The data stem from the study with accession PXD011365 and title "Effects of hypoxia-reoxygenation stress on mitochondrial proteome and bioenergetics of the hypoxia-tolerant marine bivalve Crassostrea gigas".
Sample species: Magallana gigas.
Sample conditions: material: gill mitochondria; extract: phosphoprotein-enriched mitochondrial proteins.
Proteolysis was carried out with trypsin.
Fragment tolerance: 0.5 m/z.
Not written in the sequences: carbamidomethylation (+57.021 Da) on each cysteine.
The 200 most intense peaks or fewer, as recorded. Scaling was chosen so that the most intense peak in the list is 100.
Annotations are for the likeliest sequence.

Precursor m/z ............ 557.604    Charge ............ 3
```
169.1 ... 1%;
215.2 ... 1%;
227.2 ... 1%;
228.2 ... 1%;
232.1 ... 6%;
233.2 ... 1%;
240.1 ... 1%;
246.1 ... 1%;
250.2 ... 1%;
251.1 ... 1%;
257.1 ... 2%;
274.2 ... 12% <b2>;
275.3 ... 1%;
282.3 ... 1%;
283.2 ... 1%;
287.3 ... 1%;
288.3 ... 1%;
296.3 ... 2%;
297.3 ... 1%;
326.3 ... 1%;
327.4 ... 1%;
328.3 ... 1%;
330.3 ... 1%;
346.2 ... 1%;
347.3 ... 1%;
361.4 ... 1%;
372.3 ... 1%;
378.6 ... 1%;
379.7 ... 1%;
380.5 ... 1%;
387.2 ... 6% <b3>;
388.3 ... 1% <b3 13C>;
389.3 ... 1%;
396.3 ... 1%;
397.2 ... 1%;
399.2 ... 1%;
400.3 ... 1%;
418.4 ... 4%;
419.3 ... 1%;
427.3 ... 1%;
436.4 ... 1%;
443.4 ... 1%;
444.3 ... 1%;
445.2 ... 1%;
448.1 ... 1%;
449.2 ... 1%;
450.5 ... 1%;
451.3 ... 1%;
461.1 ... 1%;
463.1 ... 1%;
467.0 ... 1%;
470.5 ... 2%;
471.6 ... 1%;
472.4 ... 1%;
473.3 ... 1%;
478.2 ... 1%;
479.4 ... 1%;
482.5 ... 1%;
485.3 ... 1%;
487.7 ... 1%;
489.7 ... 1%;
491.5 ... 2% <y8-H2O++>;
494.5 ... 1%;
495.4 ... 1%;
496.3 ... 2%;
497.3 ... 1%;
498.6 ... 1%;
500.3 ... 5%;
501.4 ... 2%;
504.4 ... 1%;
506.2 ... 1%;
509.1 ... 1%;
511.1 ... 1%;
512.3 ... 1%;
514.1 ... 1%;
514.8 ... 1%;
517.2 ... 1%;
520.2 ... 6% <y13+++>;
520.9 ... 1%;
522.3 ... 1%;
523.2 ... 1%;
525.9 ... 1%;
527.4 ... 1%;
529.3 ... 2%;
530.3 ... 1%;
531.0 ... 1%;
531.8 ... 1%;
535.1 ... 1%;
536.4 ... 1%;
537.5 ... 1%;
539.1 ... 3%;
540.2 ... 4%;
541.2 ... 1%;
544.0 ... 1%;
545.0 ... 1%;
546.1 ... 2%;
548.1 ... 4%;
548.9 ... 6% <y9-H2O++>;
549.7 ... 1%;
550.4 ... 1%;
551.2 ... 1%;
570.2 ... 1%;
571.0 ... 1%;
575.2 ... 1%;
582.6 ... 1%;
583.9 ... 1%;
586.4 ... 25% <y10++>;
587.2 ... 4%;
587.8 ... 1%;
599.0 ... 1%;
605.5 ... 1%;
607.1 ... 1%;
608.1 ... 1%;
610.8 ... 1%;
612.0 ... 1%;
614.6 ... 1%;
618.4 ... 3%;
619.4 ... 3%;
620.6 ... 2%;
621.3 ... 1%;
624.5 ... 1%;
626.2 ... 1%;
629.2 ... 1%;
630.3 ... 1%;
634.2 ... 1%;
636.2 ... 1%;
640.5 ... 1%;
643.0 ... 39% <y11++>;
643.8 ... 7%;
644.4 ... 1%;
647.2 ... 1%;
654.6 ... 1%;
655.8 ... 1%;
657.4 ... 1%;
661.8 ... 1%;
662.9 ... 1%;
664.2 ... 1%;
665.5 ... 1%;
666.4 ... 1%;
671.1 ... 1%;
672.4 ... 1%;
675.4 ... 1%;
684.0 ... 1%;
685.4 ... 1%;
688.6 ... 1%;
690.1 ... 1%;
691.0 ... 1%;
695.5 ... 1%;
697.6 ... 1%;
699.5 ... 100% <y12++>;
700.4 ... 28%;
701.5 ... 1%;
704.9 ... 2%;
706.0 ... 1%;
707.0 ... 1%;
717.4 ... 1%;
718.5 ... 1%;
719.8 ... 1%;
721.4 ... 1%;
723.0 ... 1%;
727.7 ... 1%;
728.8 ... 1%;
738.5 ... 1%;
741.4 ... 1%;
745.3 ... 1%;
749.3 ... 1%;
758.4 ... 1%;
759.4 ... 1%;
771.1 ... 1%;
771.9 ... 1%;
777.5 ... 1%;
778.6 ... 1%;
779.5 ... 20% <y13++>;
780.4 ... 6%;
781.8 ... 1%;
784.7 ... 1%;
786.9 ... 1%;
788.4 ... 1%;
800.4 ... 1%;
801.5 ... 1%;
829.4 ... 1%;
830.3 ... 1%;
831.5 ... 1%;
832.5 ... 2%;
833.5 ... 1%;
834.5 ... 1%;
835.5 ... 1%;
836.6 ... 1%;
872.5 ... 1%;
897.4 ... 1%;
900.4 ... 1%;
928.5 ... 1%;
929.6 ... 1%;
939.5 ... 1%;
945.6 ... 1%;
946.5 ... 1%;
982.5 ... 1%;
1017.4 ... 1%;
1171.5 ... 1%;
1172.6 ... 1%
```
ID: ICILGDQIHCDQAK, almost certain, 99%
Mods: only the fixed ones
Formula: C69H115N21O23S2
Matched intensity: 50%
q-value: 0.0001
Stretches of unproven order: G5-K14